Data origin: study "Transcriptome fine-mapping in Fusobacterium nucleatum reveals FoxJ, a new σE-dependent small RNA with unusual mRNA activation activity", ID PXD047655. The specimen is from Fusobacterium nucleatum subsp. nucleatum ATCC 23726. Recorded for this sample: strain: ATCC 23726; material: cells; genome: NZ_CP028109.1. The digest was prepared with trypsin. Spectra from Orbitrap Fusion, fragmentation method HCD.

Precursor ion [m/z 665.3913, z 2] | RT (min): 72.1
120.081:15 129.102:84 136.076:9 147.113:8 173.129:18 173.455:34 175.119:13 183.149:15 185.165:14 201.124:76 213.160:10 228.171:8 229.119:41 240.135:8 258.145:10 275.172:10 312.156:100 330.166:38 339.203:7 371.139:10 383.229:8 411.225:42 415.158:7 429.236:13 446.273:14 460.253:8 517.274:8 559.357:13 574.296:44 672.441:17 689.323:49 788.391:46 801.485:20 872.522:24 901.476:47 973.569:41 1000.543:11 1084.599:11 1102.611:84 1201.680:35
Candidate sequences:
* KVETAEILGITR | 99%
Modifications: none
Formula: C58H104N16O19
Theoretical neutral mass: 1328.7664 Da
Bonds covered: 9 of 11
From protein: DNA-binding transcriptional regulator NtrC (HMPREF0397_1031, D5RCU6)
Position in protein: 440-451
Taxon: Fusobacterium nucleatum
Residues the ladder does not order: G9-T11
Peaks accounted for:
120.081 15 ?
129.102 84 ?
136.076 9 ?
147.113 8 ?
173.129 18 ?
173.455 34 ?
175.119 13 y1
183.149 15 ?
185.165 14 ?
201.124 76 ?
213.160 10 ?
228.171 8 b2
229.119 41 ?
240.135 8 ?
258.145 10 ?
275.172 10 ?
312.156 100 ?
330.166 38 ?
339.203 7 b3-H2O
371.139 10 ?
383.229 8 ?
411.225 42 ?
415.158 7 ?
429.236 13 ?
446.273 14 y4
460.253 8 ?
517.274 8 ?
559.357 13 y5
574.296 44 ?
672.441 17 y6
689.323 49 ?
788.391 46 ?
801.485 20 y7
872.522 24 y8
901.476 47 ?
973.569 41 y9
1000.543 11 ?
1084.599 11 y10-H2O
1102.611 84 y10
1201.680 35 y11
Likely interfering peptide: DLTVIVDGGGQQK/2 at m/z 665.36, with 147.113 [y1]; 229.119 [b2]; 275.172 [y2]; 330.166 [b3]; 429.236 [b4]; 460.253 [y4]; 517.274 [y5]; 574.296 [y6]; 689.323 [y7]; 788.391 [y8]; 901.476 [y9]; 1000.543 [y10]